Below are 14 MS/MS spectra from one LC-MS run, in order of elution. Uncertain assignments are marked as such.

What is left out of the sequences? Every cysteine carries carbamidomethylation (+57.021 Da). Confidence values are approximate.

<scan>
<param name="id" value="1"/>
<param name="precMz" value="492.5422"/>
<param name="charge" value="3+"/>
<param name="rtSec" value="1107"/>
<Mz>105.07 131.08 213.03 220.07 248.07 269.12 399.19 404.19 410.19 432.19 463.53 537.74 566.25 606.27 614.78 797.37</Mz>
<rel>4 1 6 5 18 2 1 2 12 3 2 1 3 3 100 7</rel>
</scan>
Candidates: {"SCPGNYPMQHER": "90%"}
Peak annotations: 797.37 (y6), 399.19 (y6++), 537.74 (y8++), 566.25 (y9++), 614.78 (y10++), 410.19 (y10+++), 463.53 (y11+++), 248.07 (b2), 606.27 (y10-NH3++), 220.07 (a2), 269.12 (int(PGN)), 432.19 (int(PGNY))

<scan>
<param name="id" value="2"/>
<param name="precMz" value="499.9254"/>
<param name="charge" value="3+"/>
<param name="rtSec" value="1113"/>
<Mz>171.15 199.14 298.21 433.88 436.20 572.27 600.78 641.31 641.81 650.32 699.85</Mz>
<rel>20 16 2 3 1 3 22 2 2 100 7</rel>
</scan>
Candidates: {"VVVGGSHQNAISSDK": "90%"}
Peak annotations: 436.20 (y4), 572.27 (y11++), 600.78 (y12++), 650.32 (y13++), 433.88 (y13+++), 699.85 (y14++), 199.14 (b2), 298.21 (b3), 641.31 (y13-H2O++), 641.81 (y13-NH3++), 171.15 (a2)

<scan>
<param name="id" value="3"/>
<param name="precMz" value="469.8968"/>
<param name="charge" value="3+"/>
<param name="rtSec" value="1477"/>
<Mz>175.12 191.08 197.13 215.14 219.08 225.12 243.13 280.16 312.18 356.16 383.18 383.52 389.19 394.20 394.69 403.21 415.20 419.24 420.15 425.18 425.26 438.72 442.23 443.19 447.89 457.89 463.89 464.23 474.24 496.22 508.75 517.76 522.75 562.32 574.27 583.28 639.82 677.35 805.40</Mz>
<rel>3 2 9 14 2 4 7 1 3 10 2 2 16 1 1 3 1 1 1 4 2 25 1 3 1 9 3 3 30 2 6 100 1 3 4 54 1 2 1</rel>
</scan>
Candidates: {"ELMSAAQDHIHR": "99%"}
Peak annotations: 175.12 (y1), 312.18 (y2), 425.26 (y3), 562.32 (y4), 677.35 (y5), 805.40 (y6), 403.21 (y6++), 438.72 (y7++), 474.24 (y8++), 517.76 (y9++), 583.28 (y10++), 389.19 (y10+++), 639.82 (y11++), 243.13 (b2), 394.20 (y6-H2O++), 394.69 (y6-NH3++), 508.75 (y9-H2O++), 574.27 (y10-H2O++), 225.12 (b2-H2O), 356.16 (b3-H2O), 443.19 (b4-H2O), 215.14 (a2), 463.89 (parent-H2O+++), 191.08 (int(MS-CO)), 219.08 (int(MS)), 464.23 (parent-H2O+++ isotope)

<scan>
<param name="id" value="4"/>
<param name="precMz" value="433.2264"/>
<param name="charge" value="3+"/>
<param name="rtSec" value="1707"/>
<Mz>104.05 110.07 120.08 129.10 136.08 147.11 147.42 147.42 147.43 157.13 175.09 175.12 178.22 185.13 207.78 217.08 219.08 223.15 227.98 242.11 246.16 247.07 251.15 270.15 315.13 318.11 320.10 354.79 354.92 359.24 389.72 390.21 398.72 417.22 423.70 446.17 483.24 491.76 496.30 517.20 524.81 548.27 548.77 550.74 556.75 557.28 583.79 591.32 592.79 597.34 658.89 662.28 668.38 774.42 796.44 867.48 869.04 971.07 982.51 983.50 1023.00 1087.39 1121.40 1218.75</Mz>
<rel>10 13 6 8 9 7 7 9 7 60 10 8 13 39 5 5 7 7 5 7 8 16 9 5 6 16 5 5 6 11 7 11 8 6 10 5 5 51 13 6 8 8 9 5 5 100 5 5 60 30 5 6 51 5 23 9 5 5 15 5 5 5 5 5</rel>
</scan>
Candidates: {"LAMDAQATHLAR": "99%"}
Peak annotations: 175.12 (y1), 246.16 (y2), 359.24 (y3), 496.30 (y4), 597.34 (y5), 668.38 (y6), 796.44 (y7), 398.72 (y7++), 867.48 (y8), 982.51 (y9), 491.76 (y9++), 557.28 (y10++), 592.79 (y11++), 185.13 (b2), 389.72 (y7-H2O++), 390.21 (y7-NH3++), 483.24 (y9-NH3++), 548.27 (y10-H2O++), 548.77 (y10-NH3++), 583.79 (y11-H2O++), 157.13 (a2), 219.08 (int(MD-CO)), 223.15 (int(HL-CO)), 247.07 (int(MD)), 251.15 (int(HL)), 315.13 (int(DAQ)), 318.11 (int(AMD)), 446.17 (int(MDAQ)), 104.05 (imm. M), 110.07 (imm. H)

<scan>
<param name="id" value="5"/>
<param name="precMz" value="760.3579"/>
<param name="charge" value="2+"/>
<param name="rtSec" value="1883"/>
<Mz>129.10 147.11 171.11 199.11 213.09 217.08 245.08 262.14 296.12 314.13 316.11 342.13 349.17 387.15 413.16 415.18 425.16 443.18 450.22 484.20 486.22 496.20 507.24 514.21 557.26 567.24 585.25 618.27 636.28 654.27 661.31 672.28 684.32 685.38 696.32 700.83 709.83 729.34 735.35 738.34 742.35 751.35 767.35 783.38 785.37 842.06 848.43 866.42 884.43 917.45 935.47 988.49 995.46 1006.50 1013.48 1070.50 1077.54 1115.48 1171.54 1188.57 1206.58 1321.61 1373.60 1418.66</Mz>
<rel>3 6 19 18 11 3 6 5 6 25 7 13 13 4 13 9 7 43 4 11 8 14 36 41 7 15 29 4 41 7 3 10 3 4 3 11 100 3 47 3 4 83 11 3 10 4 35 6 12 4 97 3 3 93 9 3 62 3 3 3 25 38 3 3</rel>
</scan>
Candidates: {"TPDEAASLVEGTSDK": "99%"}
Peak annotations: 147.11 (y1), 262.14 (y2), 349.17 (y3), 450.22 (y4), 507.24 (y5), 636.28 (y6), 735.35 (y7), 848.43 (y8), 935.47 (y9), 1006.50 (y10), 1077.54 (y11), 1206.58 (y12), 1321.61 (y13), 661.31 (y13++), 1418.66 (y14), 709.83 (y14++), 199.11 (b2), 314.13 (b3), 443.18 (b4), 514.21 (b5), 585.25 (b6), 672.28 (b7), 785.37 (b8), 884.43 (b9), 1013.48 (b10), 1070.50 (b11), 1171.54 (b12), 1373.60 (b14), 129.10 (y1-H2O), 618.27 (y6-H2O), 917.45 (y9-H2O), 988.49 (y10-H2O), 1188.57 (y12-H2O), 700.83 (y14-H2O++), 296.12 (b3-H2O), 425.16 (b4-H2O), 496.20 (b5-H2O), 567.24 (b6-H2O), 654.27 (b7-H2O), 767.35 (b8-H2O), 866.42 (b9-H2O), 995.46 (b10-H2O), 171.11 (a2), 415.18 (a4), 486.22 (a5), 557.26 (a6), 751.35 (parent-H2O++), 213.09 (int(PD)), 217.08 (int(DE-CO)), 245.08 (int(DE)), 316.11 (int(DEA)), 342.13 (int(PDE)), 387.15 (int(DEAA)), 413.16 (int(PDEA)), 484.20 (int(PDEAA))

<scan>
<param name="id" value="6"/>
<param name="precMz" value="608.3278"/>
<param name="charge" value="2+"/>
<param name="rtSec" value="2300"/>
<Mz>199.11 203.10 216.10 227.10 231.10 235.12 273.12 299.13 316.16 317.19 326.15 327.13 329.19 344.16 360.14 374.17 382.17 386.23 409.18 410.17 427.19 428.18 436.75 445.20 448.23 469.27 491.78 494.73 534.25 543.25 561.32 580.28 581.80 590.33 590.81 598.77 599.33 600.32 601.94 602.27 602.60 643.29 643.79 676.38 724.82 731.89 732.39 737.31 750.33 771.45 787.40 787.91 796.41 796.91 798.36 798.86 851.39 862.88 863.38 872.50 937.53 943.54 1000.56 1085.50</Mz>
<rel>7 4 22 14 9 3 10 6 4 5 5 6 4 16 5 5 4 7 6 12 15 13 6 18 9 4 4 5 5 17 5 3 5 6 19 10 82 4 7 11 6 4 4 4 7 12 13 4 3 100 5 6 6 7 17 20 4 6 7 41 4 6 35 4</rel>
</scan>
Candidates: {"TNGATPLLMAAR": "99%"}
Peak annotations: 317.19 (y3), 448.23 (y4), 561.32 (y5), 771.45 (y7), 386.23 (y7++), 872.50 (y8), 436.75 (y8++), 943.54 (y9), 1000.56 (y10), 216.10 (b2), 273.12 (b3), 344.16 (b4), 445.20 (b5), 329.19 (y6-NH3++), 491.78 (y10-H2O++), 326.15 (b4-H2O), 327.13 (b4-NH3), 427.19 (b5-H2O), 428.18 (b5-NH3), 316.16 (a4), 599.33 (parent-H2O++), 199.11 (int(TP))

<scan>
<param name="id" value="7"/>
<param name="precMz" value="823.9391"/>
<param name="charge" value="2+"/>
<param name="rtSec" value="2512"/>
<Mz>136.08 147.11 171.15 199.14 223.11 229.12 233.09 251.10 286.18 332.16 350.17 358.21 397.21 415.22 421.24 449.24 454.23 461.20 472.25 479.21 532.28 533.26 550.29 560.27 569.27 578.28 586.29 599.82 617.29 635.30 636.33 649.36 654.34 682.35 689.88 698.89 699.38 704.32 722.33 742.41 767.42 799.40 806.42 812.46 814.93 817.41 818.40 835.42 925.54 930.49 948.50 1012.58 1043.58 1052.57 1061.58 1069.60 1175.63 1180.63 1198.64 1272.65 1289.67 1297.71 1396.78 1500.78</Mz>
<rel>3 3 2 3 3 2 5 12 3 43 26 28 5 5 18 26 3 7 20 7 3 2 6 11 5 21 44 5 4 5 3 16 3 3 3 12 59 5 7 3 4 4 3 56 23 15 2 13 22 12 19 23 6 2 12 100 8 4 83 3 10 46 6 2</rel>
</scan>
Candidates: {"YSVVEGSLLINNPNK": "99%"}
Peak annotations: 147.11 (y1), 358.21 (y3), 472.25 (y4), 586.29 (y5), 699.38 (y6), 812.46 (y7), 925.54 (y8), 1012.58 (y9), 1069.60 (y10), 1198.64 (y11), 599.82 (y11++), 1297.71 (y12), 649.36 (y12++), 1396.78 (y13), 698.89 (y13++), 742.41 (y14++), 251.10 (b2), 350.17 (b3), 449.24 (b4), 578.28 (b5), 635.30 (b6), 722.33 (b7), 835.42 (b8), 948.50 (b9), 1061.58 (b10), 1175.63 (b11), 1289.67 (b12), 1500.78 (b14), 569.27 (y5-NH3), 682.35 (y6-NH3), 1052.57 (y10-NH3), 1180.63 (y11-H2O), 689.88 (y13-H2O++), 233.09 (b2-H2O), 332.16 (b3-H2O), 560.27 (b5-H2O), 617.29 (b6-H2O), 704.32 (b7-H2O), 817.41 (b8-H2O), 930.49 (b9-H2O), 1043.58 (b10-H2O), 1272.65 (b12-NH3), 223.11 (a2), 421.24 (a4), 550.29 (a5), 814.93 (parent-H2O++), 171.15 (int(VV-CO)), 199.14 (int(VV)), 229.12 (int(VE)), 286.18 (int(SVV)), 415.22 (int(SVVE)), 136.08 (imm. Y)

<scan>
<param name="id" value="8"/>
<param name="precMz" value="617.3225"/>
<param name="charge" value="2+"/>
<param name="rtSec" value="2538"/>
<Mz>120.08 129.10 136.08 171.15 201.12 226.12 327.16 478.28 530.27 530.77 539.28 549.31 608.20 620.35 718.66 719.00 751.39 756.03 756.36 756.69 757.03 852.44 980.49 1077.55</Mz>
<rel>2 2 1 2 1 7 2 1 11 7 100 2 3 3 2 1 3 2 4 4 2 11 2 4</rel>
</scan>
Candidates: {"GVPQTMAAFGVR": "99%"}
Peak annotations: 478.28 (y4), 549.31 (y5), 620.35 (y6), 751.39 (y7), 852.44 (y8), 980.49 (y9), 1077.55 (y10), 539.28 (y10++), 530.27 (y10-H2O++), 530.77 (y10-NH3++), 129.10 (a2), 226.12 (int(PQ)), 327.16 (int(PQT)), 120.08 (imm. F)

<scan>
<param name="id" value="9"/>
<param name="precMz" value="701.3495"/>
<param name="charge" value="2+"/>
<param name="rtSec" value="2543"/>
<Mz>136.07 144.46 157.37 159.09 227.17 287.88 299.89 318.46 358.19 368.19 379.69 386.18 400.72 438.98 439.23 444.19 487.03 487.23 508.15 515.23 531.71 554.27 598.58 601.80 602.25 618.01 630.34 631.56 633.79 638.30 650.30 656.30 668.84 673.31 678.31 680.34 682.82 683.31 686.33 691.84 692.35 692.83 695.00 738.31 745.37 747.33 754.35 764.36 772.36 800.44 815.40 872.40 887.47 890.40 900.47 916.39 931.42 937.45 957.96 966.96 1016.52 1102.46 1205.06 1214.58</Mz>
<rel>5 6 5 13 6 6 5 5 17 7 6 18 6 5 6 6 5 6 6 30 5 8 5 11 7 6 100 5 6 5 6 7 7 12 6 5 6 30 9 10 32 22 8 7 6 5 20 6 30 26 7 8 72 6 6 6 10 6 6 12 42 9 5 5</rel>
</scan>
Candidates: {"AGAWESVAPMNIR": "90%"}
Peak annotations: 630.34 (y5), 800.44 (y7), 400.72 (y7++), 887.47 (y8), 1016.52 (y9), 601.80 (y10++), 386.18 (b4), 602.25 (b6), 772.36 (b8), 683.31 (b7-H2O), 754.35 (b8-H2O), 358.19 (a4), 692.83 (parent-NH3++), 444.19 (int(GAWE)), 159.09 (imm. W)

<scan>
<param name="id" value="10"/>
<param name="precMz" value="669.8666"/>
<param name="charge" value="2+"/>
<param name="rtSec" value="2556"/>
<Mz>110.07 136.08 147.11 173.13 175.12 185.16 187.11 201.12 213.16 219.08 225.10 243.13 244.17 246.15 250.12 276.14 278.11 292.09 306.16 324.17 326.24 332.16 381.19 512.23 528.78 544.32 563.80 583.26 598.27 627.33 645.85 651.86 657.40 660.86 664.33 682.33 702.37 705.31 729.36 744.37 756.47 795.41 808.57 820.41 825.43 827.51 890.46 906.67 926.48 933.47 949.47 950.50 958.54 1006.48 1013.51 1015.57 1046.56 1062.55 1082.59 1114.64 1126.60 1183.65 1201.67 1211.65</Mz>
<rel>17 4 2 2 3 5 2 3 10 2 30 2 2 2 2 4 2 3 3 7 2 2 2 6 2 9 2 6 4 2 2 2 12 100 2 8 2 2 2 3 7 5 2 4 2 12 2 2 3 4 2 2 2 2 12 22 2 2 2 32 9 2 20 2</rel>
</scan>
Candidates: {"HSVGMAVLGQLAR": "99%"}
Peak annotations: 175.12 (y1), 246.15 (y2), 544.32 (y5), 657.40 (y6), 756.47 (y7), 827.51 (y8), 958.54 (y9), 1015.57 (y10), 1114.64 (y11), 1201.67 (y12), 225.10 (b2), 324.17 (b3), 381.19 (b4), 512.23 (b5), 583.26 (b6), 682.33 (b7), 795.41 (b8), 1183.65 (y12-H2O), 306.16 (b3-H2O), 660.86 (parent-H2O++), 185.16 (int(VL-CO)), 187.11 (int(SV)), 213.16 (int(VL)), 110.07 (imm. H)

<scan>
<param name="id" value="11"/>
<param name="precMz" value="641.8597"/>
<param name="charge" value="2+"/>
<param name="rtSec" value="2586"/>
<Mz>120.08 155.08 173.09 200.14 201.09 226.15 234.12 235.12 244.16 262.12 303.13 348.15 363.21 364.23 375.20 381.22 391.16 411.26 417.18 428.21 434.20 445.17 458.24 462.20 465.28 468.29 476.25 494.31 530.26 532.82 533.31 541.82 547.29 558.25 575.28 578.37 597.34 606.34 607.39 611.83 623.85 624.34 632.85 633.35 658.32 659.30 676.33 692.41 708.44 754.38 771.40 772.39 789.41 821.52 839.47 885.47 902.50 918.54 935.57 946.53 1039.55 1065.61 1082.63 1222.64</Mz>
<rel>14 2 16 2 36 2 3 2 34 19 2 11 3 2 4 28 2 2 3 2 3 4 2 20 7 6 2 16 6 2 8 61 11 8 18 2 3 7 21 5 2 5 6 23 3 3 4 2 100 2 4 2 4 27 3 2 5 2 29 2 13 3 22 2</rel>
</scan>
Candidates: {"AEFNITLIHPK": "99%"}
Peak annotations: 244.16 (y2), 381.22 (y3), 494.31 (y4), 607.39 (y5), 708.44 (y6), 821.52 (y7), 411.26 (y7++), 935.57 (y8), 468.29 (y8++), 1082.63 (y9), 541.82 (y9++), 606.34 (y10++), 201.09 (b2), 348.15 (b3), 462.20 (b4), 575.28 (b5), 676.33 (b6), 789.41 (b7), 902.50 (b8), 1039.55 (b9), 226.15 (y2-H2O), 363.21 (y3-H2O), 918.54 (y8-NH3), 1065.61 (y9-NH3), 532.82 (y9-H2O++), 533.31 (y9-NH3++), 597.34 (y10-H2O++), 445.17 (b4-NH3), 558.25 (b5-NH3), 658.32 (b6-H2O), 659.30 (b6-NH3), 771.40 (b7-H2O), 772.39 (b7-NH3), 885.47 (b8-NH3), 173.09 (a2), 434.20 (a4), 547.29 (a5), 632.85 (parent-H2O++), 633.35 (parent-NH3++), 234.12 (int(FN-CO)), 235.12 (int(HP)), 262.12 (int(FN)), 364.23 (int(LIH)), 375.20 (int(FNI)), 391.16 (int(EFN)), 465.28 (int(TLIH)), 476.25 (int(FNIT)), 120.08 (imm. F)

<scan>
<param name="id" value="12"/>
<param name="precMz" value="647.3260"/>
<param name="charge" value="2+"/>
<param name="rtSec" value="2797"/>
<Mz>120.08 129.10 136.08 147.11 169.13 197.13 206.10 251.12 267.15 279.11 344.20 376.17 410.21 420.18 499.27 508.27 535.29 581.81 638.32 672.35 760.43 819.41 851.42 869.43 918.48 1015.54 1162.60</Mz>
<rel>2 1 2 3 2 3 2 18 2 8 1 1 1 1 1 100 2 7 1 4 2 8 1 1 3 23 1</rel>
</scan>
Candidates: {"MFPVFHAMSVK": "99%"}
Peak annotations: 147.11 (y1), 535.29 (y5), 672.35 (y6), 819.41 (y7), 410.21 (y7++), 918.48 (y8), 1015.54 (y9), 508.27 (y9++), 1162.60 (y10), 581.81 (y10++), 279.11 (b2), 376.17 (b3), 129.10 (y1-H2O), 499.27 (y9-H2O++), 251.12 (a2), 638.32 (parent-H2O++), 169.13 (int(PV-CO)), 197.13 (int(PV)), 344.20 (int(FPV)), 120.08 (imm. F)

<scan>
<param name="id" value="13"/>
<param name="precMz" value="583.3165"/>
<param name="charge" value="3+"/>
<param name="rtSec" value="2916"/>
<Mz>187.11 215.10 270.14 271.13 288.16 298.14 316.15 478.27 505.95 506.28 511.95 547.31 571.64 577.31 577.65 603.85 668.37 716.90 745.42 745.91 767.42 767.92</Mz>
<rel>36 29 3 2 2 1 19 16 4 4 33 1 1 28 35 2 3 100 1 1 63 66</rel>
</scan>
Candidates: {"DVTPEIQFLSRPAFK": "90%"}
Peak annotations: 547.31 (y9++), 603.85 (y10++), 668.37 (y11++), 716.90 (y12++), 478.27 (y12+++), 767.42 (y13++), 511.95 (y13+++), 215.10 (b2), 316.15 (b3), 298.14 (b3-H2O), 187.11 (a2), 288.16 (a3), 577.31 (parent-H2O+++), 577.65 (parent-NH3+++), 767.92 (y13++ isotope)

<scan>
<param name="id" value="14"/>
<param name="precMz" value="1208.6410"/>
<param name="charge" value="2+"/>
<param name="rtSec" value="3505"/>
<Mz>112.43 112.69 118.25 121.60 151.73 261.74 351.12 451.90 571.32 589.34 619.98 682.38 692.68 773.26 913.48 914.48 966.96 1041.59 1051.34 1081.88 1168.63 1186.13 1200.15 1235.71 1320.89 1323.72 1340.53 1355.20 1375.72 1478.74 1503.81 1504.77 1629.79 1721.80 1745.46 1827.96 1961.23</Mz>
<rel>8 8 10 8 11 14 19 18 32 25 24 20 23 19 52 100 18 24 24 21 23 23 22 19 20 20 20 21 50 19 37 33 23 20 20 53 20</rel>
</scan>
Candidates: {"IQFTVPLLEPHLDPEAAEQIR": "60%"}
Peak annotations: 913.48 (y8), 1375.72 (y12), 1827.96 (y16), 914.48 (y16++), 589.34 (b5), 1041.59 (b9), 1503.81 (b13), 571.32 (b5-H2O), 1200.15 (parent-NH3++)

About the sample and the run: Sample conditions: run type: standard. The fragments were produced by HCD. The peptides are synthetic standards.